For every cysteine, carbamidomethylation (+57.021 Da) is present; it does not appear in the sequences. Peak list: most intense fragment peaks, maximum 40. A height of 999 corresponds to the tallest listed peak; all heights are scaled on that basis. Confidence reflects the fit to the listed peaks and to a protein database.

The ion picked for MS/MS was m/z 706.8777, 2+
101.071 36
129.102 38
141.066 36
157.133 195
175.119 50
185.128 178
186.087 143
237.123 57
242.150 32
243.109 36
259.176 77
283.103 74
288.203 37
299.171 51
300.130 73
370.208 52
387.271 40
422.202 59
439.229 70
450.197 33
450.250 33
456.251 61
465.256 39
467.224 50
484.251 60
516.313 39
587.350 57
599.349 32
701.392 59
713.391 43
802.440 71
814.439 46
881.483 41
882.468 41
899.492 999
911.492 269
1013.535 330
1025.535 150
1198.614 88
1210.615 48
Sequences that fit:
1. ALGQNP(ox)TQAEVLR (confidence 0.65)
Observed mass: 1411.741 Da
Assignments:
101.071 36 Imm-Q
129.102 38 n/a
141.066 36 n/a
157.133 195 a2
175.119 50 y1
185.128 178 b2
186.087 143 n/a
237.123 57 n/a
242.150 32 b3
243.109 36 n/a
259.176 77 n/a
283.103 74 n/a
288.203 37 y2
299.171 51 internal-LGQ
300.130 73 internal-GQN
370.208 52 b4
387.271 40 y3
422.202 59 n/a
439.229 70 n/a
450.197 33 n/a
450.250 33 n/a
456.251 61 y8-18^2
465.256 39 y8^2
467.224 50 b5-17
484.251 60 b5
516.313 39 y4
587.350 57 y5
599.349 32 n/a
701.392 59 n/a
713.391 43 n/a
802.440 71 n/a
814.439 46 n/a
881.483 41 n/a
882.468 41 n/a
899.492 999 n/a
911.492 269 y8-18
1013.535 330 n/a
1025.535 150 y9-18
1198.614 88 n/a
1210.615 48 y11-18

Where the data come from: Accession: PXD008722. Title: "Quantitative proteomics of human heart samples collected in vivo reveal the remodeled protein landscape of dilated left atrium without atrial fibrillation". In terms of species, the sample is from Homo sapiens. Enzymatic digestion was performed using trypsin. MS/MS on Q Exactive, fragmentation by HCD.